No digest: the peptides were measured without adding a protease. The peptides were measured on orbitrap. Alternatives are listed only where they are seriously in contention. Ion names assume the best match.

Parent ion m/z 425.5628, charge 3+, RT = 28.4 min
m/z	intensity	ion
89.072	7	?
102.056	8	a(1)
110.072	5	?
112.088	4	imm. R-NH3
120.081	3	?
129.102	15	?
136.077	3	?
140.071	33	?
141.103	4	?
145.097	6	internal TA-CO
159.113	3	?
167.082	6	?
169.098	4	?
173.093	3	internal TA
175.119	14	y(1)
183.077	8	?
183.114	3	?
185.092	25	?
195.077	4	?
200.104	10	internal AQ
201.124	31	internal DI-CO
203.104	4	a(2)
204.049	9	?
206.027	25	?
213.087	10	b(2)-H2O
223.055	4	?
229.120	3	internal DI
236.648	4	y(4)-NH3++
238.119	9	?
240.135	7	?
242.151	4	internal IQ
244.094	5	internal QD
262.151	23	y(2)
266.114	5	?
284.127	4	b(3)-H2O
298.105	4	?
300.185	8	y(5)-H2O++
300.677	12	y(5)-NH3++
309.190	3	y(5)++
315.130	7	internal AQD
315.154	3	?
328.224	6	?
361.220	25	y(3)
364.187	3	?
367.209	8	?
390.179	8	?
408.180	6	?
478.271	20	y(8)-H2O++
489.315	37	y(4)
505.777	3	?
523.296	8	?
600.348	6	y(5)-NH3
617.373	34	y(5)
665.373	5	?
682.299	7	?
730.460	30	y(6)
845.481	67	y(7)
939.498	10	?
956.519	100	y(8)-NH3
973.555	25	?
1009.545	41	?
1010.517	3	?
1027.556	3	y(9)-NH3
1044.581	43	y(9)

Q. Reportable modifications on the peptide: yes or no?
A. No, none to report.

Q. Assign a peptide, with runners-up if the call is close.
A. ETAQDIQKVSR
Certainty: 99%

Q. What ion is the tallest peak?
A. m/z: 956.519 | Ion: y(8)-NH3 | Description: the last 8 residues (QDIQKVSR), charge 1+ after loss of ammonia